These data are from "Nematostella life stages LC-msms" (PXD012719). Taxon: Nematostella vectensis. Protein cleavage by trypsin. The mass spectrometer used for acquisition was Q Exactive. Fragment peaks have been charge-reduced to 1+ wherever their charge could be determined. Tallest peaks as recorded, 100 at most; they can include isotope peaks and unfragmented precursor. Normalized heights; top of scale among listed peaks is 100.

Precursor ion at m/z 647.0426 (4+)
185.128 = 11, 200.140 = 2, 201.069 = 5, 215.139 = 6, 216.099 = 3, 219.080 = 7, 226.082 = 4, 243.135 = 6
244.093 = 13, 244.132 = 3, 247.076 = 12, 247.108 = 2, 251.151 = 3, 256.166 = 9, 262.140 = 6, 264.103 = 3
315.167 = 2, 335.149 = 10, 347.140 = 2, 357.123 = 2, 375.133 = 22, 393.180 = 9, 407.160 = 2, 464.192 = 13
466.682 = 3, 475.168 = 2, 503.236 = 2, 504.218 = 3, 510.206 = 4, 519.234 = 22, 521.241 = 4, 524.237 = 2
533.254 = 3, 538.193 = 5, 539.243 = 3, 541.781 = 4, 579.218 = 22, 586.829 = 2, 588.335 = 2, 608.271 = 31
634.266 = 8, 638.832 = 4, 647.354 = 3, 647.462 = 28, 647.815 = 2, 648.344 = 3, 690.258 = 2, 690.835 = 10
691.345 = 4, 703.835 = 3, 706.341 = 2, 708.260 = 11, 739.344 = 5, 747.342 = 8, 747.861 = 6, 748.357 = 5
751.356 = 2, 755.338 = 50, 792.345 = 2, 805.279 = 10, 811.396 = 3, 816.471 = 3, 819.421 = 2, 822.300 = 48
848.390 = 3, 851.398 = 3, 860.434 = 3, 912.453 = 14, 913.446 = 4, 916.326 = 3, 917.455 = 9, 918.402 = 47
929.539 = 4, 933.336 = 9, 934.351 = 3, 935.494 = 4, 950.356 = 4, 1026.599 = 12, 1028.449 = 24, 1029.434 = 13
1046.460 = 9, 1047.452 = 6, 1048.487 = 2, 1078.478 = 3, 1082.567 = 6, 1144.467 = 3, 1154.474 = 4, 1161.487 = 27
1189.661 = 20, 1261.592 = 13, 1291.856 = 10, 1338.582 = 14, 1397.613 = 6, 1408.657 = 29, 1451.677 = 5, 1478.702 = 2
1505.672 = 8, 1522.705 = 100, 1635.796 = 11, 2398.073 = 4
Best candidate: LAALEYHHPDNFNIQNEDEC(cam)R
Certainty: very strong
Source protein: RNA transcription, translation and transport factor protein (NEMVEDRAFT_v1g99348, A7RZT2)
Organism: Nematostella vectensis
Residues whose order the peaks leave open: L1-A2, L4-N11, C20-R21
Labelled peaks:
b13 1522.705
y6 822.300
b12 1408.657
y4 579.218
y3 464.192
b11 1261.592
y5 708.260
b14 1635.796
b2 185.128
y6-NH3 805.279
y2 335.149
b3 256.166
b8-H2O 917.455
y7-NH3 933.336
b13-NH3 1505.672
y7 950.356
y7-H2O²⁺ 466.682
y5-H2O 690.258